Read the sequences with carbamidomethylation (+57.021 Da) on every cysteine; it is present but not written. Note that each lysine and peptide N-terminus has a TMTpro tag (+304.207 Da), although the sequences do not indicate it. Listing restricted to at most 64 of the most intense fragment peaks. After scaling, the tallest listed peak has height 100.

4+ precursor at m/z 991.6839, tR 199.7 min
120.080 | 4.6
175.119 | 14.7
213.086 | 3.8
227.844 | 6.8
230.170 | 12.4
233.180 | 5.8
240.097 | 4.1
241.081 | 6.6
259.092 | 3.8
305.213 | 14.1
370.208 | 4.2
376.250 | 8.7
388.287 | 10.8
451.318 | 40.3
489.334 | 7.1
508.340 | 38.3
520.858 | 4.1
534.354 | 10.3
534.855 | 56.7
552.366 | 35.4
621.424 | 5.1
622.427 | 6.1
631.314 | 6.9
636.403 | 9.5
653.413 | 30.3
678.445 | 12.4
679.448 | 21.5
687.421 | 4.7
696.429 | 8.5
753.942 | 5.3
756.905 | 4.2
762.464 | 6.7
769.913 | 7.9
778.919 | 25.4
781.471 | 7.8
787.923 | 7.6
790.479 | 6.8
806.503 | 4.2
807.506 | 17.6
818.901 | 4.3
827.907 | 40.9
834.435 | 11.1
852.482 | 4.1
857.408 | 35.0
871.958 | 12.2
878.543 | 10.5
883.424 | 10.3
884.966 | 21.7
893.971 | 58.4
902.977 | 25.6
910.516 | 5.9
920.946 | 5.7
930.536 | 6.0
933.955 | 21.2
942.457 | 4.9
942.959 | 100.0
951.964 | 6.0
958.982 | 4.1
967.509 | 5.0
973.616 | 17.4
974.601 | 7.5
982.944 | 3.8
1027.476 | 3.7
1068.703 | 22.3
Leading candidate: ALFKPPEDS(ph)QDDES(ph)DS(ph)DAEEEQTTK - 0.95
Share of listed intensity explained: 30%
Protein match: THO complex subunit 5 (THOC5, Q13769)
Position in protein: 299-323
Taxon: Homo sapiens
Neutral mass: 3962.706 Da
Residues whose order the peaks leave open: P5-E7, S9-D11, D12-E20
Fragment assignments:
534.86  b4++
451.32  y1
552.37  y2
653.41  y3
1068.70  b4
305.21  whole tag
534.35  y2-H2O
636.40  b3
376.25  b1
696.43  b7++
781.47  y4
489.33  b2
910.52  y5
753.94  b8++
967.51  b12-H3PO4++
687.42  b7-H2O++
120.08  Imm-F
852.48  b10-H3PO4++
958.98  b11++

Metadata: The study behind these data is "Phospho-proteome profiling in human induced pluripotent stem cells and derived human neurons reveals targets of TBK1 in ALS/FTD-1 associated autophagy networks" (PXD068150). Source organism: Homo sapiens. Experimental condition: method: TMTpro 18-plex, Orbitrap HCD MS2. Digestion protease: trypsin. Fragmentation: HCD.